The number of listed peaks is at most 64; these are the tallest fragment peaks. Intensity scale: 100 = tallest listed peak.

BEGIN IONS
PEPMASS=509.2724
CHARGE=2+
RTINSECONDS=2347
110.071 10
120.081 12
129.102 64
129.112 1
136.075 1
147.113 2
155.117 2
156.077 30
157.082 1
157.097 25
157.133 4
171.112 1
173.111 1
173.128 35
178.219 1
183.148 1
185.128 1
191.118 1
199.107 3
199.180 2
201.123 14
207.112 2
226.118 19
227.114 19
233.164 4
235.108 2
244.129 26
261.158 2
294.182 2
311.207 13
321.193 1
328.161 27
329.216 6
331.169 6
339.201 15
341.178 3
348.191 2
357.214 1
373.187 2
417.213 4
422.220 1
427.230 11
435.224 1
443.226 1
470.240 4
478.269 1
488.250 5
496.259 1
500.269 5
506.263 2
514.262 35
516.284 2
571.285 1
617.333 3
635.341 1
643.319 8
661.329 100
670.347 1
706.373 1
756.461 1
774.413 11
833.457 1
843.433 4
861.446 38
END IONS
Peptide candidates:
  GVSIFSVTAH (prob. 0.99)
Mods: none | Mass error: +1.1 ppm | Share of listed intensity explained: 88% | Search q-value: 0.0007 | Specificity: one end was not made by the enzyme | Order not shown by the fragments: G1-V2
Explained peaks: 661.33 = y6+, 129.10 = a2+, 861.45 = y8+, 173.13 = int(SI-CO), 514.26 = y5+, 156.08 = y1+, 328.16 = y3+, 244.13 = b3+, 157.10 = b2+, 226.12 = b3-H2O+, 227.11 = y2+, 339.20 = b4-H2O+, 201.12 = int(SI), 120.08 = imm(F), 774.41 = y7+, 427.23 = y4+, 110.07 = imm(H), 643.32 = y6-H2O+, 331.17 = y6++, 329.22 = a4+, 500.27 = p-H2O++, 233.16 = int(IF-CO), 843.43 = y8-H2O+, 207.11 = int(FS-CO), 348.19 = int(SIF), 235.11 = int(FS), 261.16 = int(IF), 357.21 = b4+, 157.08 = y1+ 13C, 435.22 = int(SIFS), 422.22 = y8-H2O++

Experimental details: Recorded with HCD fragmentation (instrument: Orbitrap Fusion ETD). These are synthetic peptides, not a digest.